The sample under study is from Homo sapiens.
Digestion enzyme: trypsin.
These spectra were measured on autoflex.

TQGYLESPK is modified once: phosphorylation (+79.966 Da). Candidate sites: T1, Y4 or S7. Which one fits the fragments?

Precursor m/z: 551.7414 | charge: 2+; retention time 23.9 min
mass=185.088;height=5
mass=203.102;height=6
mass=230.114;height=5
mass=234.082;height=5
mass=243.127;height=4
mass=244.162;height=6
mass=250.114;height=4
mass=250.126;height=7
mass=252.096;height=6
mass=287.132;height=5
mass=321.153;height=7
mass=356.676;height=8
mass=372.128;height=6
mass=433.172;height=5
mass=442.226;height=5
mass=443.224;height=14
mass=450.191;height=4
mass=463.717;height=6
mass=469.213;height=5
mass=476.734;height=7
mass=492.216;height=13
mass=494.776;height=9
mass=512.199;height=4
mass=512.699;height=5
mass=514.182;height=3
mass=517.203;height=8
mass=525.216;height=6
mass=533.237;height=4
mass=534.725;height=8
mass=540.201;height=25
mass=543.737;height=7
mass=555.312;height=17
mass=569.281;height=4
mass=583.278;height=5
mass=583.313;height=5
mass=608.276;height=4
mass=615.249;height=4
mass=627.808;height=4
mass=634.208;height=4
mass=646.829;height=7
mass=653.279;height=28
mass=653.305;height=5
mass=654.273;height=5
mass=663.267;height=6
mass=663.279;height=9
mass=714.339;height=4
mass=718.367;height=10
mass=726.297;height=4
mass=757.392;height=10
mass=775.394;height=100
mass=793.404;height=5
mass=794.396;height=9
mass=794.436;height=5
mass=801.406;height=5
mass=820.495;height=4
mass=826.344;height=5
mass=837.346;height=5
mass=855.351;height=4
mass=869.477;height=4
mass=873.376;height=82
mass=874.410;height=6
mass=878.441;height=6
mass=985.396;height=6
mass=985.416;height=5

The modification is assigned to S7: TQGYLES(ph)PK. S7 fits b4 at 450.191, y4 at 540.201 and y5 at 653.279; the alternative, Y4, fails to. y4 at 540.201, y5 at 653.279 and y7 at 873.376: consistent with S7, not with T1.

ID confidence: high
Identified fragments: 230.114 b2 | 244.162 y2 | 287.132 b3 | 433.172 b4-17 | 442.226 y4-98 | 450.191 b4 | 492.216 y8-18(2+) | 540.201 y4 | 555.312 y5-98 | 653.279 y5 | 718.367 y6-98 | 775.394 y7-98 | 855.351 y7-18 | 873.376 y7